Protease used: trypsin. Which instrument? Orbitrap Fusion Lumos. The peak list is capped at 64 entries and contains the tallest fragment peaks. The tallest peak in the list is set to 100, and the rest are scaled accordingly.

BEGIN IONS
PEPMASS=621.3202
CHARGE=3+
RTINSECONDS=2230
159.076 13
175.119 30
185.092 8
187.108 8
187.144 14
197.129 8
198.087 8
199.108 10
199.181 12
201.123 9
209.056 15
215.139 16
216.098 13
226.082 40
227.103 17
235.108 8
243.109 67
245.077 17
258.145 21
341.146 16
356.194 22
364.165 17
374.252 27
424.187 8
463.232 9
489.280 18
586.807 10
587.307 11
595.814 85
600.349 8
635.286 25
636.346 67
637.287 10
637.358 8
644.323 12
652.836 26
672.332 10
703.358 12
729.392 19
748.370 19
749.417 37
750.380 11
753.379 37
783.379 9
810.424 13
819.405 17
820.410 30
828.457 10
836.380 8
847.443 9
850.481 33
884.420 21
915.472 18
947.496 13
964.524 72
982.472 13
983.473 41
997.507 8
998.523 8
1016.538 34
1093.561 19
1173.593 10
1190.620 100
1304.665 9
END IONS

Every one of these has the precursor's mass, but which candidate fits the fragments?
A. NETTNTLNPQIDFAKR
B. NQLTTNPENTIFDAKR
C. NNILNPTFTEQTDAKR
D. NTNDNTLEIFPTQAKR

The answer is B, NQLTTNPENTIFDAKR. Ion types: b and y; matched: 4 for A, 16 for B, 4 for C and 3 for D.

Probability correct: 0.99
Annotated peaks: 175.119: y1+, 187.144: internal LT-CO, 197.129: internal LT-H2O, 198.087: internal TN-H2O, 199.108: internal PE-CO, 215.139: internal LT, 216.098: internal TN, 226.082: b2-NH3+, 227.103: internal PE, 243.109: b2+, 341.146: internal NPE, 356.194: b3+, 374.252: y3+, 489.280: y4+, 586.807: y10-H2O++, 587.307: y10-NH3++, 595.814: y10++, 636.346: y5+, 644.323: y11-NH3++, 652.836: y11++, 672.332: b6+, 703.358: y12++, 810.424: y14++, 850.481: y7+, 947.496: y8-NH3+, 964.524: y8+, 1093.561: y9+, 1173.593: y10-NH3+, 1190.620: y10+, 1304.665: y11+